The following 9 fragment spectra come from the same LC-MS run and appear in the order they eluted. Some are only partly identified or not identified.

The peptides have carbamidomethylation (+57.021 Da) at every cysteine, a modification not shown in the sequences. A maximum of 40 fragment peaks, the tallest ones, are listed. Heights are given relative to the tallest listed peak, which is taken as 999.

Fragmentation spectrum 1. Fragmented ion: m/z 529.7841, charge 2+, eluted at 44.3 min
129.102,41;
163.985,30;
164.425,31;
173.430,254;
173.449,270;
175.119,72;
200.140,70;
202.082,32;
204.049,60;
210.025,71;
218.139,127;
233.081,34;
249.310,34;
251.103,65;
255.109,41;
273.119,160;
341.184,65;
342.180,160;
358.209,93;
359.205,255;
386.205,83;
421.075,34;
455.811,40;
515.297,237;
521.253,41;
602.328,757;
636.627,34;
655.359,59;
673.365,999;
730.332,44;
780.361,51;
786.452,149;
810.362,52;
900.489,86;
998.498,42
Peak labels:
  175.119 y1 +R
  602.328 y6
  673.365 y7 +A
  386.205 b3 +KQE
  655.359 y7-H2O
  358.209 a3
  341.184 int AAPT
Putative IDs:
1. KQEAAPTGTR	strong

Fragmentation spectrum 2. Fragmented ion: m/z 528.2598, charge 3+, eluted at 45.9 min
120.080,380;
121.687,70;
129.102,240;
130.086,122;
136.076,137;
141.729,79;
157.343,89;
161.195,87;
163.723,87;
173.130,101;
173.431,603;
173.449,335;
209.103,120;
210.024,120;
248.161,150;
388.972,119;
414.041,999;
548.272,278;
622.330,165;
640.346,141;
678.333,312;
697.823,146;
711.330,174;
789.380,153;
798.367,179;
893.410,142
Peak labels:
  248.161 y2 +TK
  678.333 y6
  893.410 y8 +SQ
  129.102 y1-H2O
  130.086 y1-NH3
Putative IDs:
1. KLTSMESQSDDITK	weak

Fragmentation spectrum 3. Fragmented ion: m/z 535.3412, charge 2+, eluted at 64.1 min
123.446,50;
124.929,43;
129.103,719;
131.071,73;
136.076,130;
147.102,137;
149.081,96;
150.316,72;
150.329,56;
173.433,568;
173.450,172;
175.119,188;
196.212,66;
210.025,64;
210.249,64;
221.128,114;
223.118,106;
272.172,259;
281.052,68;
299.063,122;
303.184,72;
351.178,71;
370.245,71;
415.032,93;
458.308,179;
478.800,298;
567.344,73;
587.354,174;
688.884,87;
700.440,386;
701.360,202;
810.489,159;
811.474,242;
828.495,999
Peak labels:
  175.119 y1 +R
  458.308 y4 +GIL
  587.354 y5 +E
  700.440 y6 +L
  828.495 y7 +Q
  478.800 y8++ +K
  370.245 b3 +IKQ
  810.489 y7-H2O
  811.474 y7-NH3
Putative IDs:
1. IKQLEGILR	very strong

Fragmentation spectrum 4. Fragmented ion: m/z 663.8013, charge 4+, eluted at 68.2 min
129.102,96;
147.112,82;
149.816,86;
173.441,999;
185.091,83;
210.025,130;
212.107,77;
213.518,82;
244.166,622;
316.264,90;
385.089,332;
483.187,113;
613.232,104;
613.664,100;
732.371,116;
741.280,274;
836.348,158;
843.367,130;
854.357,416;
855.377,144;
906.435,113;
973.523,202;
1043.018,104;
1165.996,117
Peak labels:
  147.112 y1 +K
  244.166 y2 +P
  906.435 y8
  843.367 y15++
  483.187 b4
  741.280 b7 +NSG
  854.357 b8 +L
  129.102 y1-H2O
  836.348 b8-H2O
Putative IDs:
1. EESHNSGLLPDQSTNHSSPFEDPK	strong

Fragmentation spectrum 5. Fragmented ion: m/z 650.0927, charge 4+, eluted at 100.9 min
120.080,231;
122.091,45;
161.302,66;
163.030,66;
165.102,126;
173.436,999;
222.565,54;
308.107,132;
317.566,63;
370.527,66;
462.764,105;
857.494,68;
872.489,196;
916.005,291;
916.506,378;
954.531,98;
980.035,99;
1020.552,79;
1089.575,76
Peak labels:
  872.489 y16++
  916.005 y17++ +S
  980.035 y18++ +Q
  308.107 b2 +FC
  120.080 F immonium
  916.506 y17++ M+1
Putative IDs:
1. FCLAFQSPARPPLASPTYHAPLR	weak

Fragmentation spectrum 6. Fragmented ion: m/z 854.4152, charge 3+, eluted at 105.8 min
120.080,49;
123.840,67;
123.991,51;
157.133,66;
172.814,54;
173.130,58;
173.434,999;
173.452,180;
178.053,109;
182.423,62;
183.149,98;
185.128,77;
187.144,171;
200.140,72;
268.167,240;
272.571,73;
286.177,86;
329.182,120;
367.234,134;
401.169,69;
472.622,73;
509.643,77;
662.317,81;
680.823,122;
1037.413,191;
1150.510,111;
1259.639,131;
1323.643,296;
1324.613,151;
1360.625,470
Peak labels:
  1037.413 y8
  1150.510 y9 +L
  1360.625 y11 +PL
  680.823 y11++
  329.182 b3 +TIN
  187.144 a2
Putative IDs:
1. TININQTDTTVPLLSDCAEYHR	weak

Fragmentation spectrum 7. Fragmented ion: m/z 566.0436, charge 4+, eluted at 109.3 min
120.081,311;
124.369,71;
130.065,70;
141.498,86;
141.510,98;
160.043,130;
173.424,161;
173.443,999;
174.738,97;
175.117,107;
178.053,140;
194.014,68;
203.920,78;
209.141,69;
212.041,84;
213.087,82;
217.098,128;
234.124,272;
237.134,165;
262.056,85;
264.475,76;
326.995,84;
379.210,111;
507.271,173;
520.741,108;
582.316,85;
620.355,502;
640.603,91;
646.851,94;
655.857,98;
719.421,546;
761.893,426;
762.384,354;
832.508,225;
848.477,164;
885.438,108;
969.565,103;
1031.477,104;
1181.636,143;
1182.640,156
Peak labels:
  175.117 y1 +R
  379.210 y3 +FG
  507.271 y4 +Q
  620.355 y5 +L
  719.421 y6 +V
  832.508 y7 +L
  969.565 y8 +H
  1181.636 y10 +PD
  655.857 y11++ +E
  761.893 y13++ +PD
  582.316 y10-H2O++
  646.851 y11-H2O++
  234.124 a2
  209.141 int VH-CO
  213.087 int PD
  237.134 int VH
  120.081 F immonium
  1182.640 y10 M+1
Putative IDs:
1. NFQIVHPDEPDHLVLQFGR	very strong

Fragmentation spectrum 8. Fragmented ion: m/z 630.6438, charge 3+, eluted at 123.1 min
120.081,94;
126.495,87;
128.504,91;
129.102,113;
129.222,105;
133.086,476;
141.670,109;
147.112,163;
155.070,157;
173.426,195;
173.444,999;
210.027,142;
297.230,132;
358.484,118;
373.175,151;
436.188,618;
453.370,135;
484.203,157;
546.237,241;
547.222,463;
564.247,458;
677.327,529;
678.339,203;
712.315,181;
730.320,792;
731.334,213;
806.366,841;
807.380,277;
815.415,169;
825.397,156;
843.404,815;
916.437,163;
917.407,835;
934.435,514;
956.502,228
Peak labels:
  147.112 y1 +K
  436.188 y3 +CE
  564.247 y4 +Q
  677.327 y5 +I
  806.366 y6 +E
  934.435 y7 +Q
  373.175 b3 +DKE
  730.320 b6 +VEE
  843.404 b7 +L
  956.502 b8 +L
  129.102 y1-H2O
  546.237 y4-H2O
  547.222 y4-NH3
  916.437 y7-H2O
  917.407 y7-NH3
  712.315 b6-H2O
  825.397 b7-H2O
  815.415 a7
Putative IDs:
1. DKEVEELLQEIQCEK	very strong

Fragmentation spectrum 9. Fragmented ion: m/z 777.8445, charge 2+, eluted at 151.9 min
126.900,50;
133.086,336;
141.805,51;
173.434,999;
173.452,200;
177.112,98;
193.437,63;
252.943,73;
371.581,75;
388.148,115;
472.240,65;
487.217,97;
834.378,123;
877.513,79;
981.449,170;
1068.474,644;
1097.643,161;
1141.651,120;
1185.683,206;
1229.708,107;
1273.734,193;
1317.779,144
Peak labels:
  834.378 y6
  981.449 y7 +F
  1068.474 y8 +S
  388.148 b4
  487.217 b5 +V
Putative IDs:
1. SGENVSFSEEWQR	strong

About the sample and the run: The origin of the sample is Mus musculus. Conditions of this sample: material: testis lysate; treatment: SLX/SLXL1 antibody immunoprecipitation. The protein sample was treated with trypsin for digestion. Precursor fragmentation: HCD.